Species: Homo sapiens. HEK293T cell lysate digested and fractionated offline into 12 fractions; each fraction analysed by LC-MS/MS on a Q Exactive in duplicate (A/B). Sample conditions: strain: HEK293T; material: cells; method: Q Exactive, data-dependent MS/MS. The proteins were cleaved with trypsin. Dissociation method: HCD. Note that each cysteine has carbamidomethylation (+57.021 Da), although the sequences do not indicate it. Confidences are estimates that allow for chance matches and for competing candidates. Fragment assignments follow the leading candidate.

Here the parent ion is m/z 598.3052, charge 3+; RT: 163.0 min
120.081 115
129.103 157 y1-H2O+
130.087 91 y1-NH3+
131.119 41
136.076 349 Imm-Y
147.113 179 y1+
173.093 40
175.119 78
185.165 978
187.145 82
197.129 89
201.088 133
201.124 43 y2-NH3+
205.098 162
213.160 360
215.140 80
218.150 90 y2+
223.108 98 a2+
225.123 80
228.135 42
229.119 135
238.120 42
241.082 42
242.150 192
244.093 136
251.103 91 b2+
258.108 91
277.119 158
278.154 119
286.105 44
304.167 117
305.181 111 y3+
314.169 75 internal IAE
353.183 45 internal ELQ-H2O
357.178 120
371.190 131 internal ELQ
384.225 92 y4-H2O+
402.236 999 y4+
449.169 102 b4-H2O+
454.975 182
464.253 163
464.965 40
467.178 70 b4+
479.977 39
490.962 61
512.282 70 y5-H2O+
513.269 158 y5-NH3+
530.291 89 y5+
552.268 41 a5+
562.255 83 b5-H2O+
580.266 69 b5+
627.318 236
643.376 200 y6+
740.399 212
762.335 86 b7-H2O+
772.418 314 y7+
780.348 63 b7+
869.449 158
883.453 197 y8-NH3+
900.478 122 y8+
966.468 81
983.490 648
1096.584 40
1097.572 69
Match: YSDTIAELQELQPSAK
Est. probability: 99%
Mods: none | Molecular formula: C78H125N19O29 | Calculated mass: 1791.8891 Da | Precursor mass error: +2.6 ppm | Species: Homo sapiens | Precursor neutral mass: 1791.894 Da
Further peaks fit a co-eluting peptide: VLNELYSVMK (2+), giving 213.16 -> b2+; 278.15 -> y2+; 464.25 -> y4+; 627.32 -> y5+; 740.40 -> y6+; 869.45 -> y7+; 983.49 -> y8+